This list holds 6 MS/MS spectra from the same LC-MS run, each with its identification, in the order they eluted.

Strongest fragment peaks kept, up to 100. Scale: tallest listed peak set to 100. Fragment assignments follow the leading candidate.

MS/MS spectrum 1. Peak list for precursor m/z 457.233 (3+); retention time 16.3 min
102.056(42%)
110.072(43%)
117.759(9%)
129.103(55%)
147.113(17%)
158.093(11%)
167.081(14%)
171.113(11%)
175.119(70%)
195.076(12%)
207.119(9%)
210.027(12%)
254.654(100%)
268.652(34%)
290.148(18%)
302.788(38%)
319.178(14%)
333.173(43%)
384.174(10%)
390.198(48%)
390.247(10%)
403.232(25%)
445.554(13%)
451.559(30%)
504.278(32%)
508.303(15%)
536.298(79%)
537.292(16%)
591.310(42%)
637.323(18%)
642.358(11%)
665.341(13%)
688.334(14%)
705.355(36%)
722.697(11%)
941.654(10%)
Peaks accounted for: 175.119 y1, 290.148 y2, 403.232 y3, 504.278 y4, 591.310 y5, 705.355 y6, 536.298 b4, 268.652 b4^2, 665.341 b5, 333.173 b5^2, 390.198 b6^2, 158.093 y1-17, 688.334 y6-17, 508.303 a4, 451.559 p-17^3, 102.056 Imm-E, 110.072 Imm-H
Sequences that fit: {"LREHENSTLDR": "confident, 99%"}
Backbone bonds with an ion: 7 of 10

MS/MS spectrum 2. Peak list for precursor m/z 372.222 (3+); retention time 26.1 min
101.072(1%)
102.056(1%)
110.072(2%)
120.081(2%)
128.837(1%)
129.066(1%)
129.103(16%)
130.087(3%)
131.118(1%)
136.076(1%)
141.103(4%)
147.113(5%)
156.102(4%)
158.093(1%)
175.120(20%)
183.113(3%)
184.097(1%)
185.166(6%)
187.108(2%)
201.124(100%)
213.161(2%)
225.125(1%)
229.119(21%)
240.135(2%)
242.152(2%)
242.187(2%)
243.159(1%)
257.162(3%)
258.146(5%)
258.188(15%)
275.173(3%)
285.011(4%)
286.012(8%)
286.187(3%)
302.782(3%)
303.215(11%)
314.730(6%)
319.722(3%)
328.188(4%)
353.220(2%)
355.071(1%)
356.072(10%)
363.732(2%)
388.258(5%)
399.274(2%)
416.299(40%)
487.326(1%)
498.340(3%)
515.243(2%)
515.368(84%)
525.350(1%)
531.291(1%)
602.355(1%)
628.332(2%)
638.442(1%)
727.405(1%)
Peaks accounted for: 147.113 y1, 275.173 y2, 388.258 y3, 487.326 y4, 602.355 y5, 242.187 b2, 628.332 b6, 727.405 b7, 129.103 y1-18, 130.087 y1-17, 257.162 y2-18, 258.146 y2-17, 353.220 b3-18, 101.072 Imm-Q, 102.056 Imm-E
Sequences that fit: {"IKEAADVIQK": "probable, 90%"}
Backbone bonds with an ion: 6 of 9

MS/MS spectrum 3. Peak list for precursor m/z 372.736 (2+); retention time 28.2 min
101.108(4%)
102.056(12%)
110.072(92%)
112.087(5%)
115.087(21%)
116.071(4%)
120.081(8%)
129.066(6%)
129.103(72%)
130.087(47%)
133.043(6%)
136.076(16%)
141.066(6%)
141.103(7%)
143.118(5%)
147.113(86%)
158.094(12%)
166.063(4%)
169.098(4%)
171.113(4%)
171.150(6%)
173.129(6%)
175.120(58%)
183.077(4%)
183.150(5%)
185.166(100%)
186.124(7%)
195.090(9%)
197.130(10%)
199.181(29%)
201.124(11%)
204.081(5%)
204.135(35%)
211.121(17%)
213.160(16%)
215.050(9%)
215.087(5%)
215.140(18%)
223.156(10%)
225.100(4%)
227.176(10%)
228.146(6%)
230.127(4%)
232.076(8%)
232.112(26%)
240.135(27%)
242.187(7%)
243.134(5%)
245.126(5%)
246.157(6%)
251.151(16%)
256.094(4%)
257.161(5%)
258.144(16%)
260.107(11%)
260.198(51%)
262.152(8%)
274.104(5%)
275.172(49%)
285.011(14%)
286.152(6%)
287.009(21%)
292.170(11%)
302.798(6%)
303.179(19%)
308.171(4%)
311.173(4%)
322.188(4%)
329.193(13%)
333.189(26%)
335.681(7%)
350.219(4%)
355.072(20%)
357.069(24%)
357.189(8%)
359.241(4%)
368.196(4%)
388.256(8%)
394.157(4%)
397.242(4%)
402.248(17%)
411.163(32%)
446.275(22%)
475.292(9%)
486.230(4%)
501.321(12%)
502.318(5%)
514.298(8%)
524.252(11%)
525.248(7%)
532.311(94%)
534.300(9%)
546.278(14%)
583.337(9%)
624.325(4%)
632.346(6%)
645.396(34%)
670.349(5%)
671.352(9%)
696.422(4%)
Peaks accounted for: 147.113 y1, 204.135 y2, 275.172 y3, 388.256 y4, 475.292 y5, 532.311 y6, 645.396 y7, 213.160 b2, 129.103 y1-18, 130.087 y1-17, 186.124 y2-18, 257.161 y3-18, 258.144 y3-17, 514.298 y6-18, 185.166 a2, 242.187 a3, 101.108 Imm-K
Sequences that fit: {"VLGSIAGK": "confident, 99%"}
Backbone bonds with an ion: 7 of 7

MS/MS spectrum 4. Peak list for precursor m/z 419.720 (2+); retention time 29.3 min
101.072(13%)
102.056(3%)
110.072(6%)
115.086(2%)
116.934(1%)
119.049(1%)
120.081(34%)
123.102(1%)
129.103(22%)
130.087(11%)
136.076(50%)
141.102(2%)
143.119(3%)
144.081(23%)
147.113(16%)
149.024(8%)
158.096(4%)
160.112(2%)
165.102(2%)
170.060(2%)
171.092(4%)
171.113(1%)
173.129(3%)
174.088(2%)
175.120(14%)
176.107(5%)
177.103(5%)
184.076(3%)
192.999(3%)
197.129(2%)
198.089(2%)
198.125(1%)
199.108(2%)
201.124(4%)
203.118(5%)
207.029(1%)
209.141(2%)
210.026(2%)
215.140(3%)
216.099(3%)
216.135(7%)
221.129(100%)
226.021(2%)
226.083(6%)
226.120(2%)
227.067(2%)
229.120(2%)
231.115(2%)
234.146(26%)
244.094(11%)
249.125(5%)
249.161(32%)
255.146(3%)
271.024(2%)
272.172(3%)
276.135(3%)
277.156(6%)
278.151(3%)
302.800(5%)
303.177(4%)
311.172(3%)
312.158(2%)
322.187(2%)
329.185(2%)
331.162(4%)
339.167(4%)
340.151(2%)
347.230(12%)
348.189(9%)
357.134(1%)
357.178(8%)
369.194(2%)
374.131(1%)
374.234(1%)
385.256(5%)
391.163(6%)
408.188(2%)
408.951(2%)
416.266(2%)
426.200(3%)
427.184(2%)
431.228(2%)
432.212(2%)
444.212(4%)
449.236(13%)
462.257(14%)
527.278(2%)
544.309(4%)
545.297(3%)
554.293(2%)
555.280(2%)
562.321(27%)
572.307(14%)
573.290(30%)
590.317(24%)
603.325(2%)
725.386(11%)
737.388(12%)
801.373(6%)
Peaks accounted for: 147.113 y1, 234.146 y2, 347.230 y3, 462.257 y4, 590.317 y5, 737.388 y6, 369.194 y6^2, 249.125 b2, 129.103 y1-18, 130.087 y1-17, 216.135 y2-18, 572.307 y5-18, 573.290 y5-17, 231.115 b2-18, 221.129 a2, 173.129 LS-28 internal, 201.124 LS internal, 216.099 QD-28 internal, 229.120 DL internal, 244.094 QD internal, 276.135 FQ internal, 357.178 QDL internal, 391.163 FQD internal, 444.212 QDLS internal, 101.072 Imm-Q, 120.081 Imm-F
Sequences that fit: {"TFQDLSK": "confident, 99%"}
Backbone bonds with an ion: 6 of 6

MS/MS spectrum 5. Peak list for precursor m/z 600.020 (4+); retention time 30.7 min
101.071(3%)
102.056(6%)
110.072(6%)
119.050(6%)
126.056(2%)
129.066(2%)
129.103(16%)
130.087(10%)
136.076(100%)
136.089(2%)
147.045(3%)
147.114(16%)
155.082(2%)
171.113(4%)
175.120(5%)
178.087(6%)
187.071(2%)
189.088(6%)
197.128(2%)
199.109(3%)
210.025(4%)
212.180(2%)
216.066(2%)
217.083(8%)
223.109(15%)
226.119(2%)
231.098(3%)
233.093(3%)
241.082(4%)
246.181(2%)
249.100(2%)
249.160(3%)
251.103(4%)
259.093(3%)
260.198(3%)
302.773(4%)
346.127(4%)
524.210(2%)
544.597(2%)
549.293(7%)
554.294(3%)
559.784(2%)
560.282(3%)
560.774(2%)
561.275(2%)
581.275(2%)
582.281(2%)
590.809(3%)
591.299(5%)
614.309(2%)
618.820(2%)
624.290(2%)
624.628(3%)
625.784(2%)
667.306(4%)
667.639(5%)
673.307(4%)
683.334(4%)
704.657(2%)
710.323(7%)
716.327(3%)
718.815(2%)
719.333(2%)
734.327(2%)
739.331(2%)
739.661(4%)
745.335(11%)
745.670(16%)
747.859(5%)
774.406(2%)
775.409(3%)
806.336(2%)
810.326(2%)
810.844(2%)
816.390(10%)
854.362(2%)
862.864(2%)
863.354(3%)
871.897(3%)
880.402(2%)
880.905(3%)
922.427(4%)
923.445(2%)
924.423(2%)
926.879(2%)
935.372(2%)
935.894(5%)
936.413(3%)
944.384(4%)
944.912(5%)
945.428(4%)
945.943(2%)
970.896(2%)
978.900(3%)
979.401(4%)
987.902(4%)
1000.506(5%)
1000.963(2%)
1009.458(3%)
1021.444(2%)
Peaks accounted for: 147.114 y1, 260.198 y2, 554.294 y9^2, 618.820 y10^2, 683.334 y11^2, 747.859 y12^2, 816.390 y13^2, 544.597 y13^3, 880.402 y14^2, 1009.458 y16^2, 673.307 y16^3, 716.327 y17^3, 745.335 y18^3, 251.103 b2, 944.384 b15^2, 129.103 y1-18, 130.087 y1-17, 739.331 y12-17^2, 871.897 y14-17^2, 936.413 y15-17^2, 1000.963 y16-17^2, 233.093 b2-18, 935.372 b15-18^2, 223.109 a2, 171.113 PT-28 internal, 189.088 SE-28 internal, 199.109 PT internal, 217.083 SE internal, 231.098 EE-28 internal, 241.082 EE-18 internal, 259.093 EE internal, 346.127 SEE internal, 524.210 EEQH internal, 101.071 Imm-Q, 102.056 Imm-E, 110.072 Imm-H, 136.076 Imm-Y, 745.670 y18^3 iso1, 880.905 y14^2 iso1
Sequences that fit: {"YSEEEQHEEEERPTNYSIK": "confident, 99%"}
Backbone bonds with an ion: 12 of 18; Protein match: Adenomatous polyposis coli protein (Apc, P70478); Species: Rattus norvegicus

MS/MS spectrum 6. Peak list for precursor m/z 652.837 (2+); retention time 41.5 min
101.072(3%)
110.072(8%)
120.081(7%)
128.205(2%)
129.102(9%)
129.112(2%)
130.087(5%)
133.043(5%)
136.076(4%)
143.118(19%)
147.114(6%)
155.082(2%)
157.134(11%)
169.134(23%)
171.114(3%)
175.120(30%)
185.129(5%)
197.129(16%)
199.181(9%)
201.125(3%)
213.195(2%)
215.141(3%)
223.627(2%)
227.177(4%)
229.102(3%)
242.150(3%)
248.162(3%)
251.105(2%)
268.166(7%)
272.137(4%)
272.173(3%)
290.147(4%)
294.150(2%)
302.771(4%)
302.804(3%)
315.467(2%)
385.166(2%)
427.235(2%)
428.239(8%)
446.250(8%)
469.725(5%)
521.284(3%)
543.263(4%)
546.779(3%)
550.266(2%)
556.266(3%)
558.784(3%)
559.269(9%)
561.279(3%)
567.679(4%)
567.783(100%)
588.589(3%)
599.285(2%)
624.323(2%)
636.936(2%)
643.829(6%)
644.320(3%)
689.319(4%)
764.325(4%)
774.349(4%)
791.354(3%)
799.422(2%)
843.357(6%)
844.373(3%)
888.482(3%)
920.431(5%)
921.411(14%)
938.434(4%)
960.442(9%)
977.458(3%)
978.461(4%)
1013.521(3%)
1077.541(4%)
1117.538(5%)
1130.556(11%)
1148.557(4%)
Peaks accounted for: 175.120 y1, 290.147 y2, 446.250 y3, 561.279 y4, 791.354 y6, 938.434 y7, 469.725 y7^2, 567.783 y9^2, 624.323 y10^2, 171.114 b2, 268.166 b3, 1130.556 b10, 272.137 y2-18, 428.239 y3-18, 543.263 y4-18, 774.349 y6-17, 920.431 y7-18, 921.411 y7-17, 1117.538 y9-17, 558.784 y9-18^2, 559.269 y9-17^2, 143.118 a2, 643.829 p-18^2, 644.320 p-17^2, 169.134 PV-28 internal, 197.129 PV internal, 689.319 PVFTED internal, 120.081 Imm-F
Sequences that fit: {"GIPVFTEDRDR": "confident, 99%"}
Backbone bonds with an ion: 9 of 10

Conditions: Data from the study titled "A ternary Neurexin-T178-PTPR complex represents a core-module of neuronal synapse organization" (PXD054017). The study's record names Mus musculus and Rattus norvegicus. Protease: trypsin. Fragmentation method: HCD.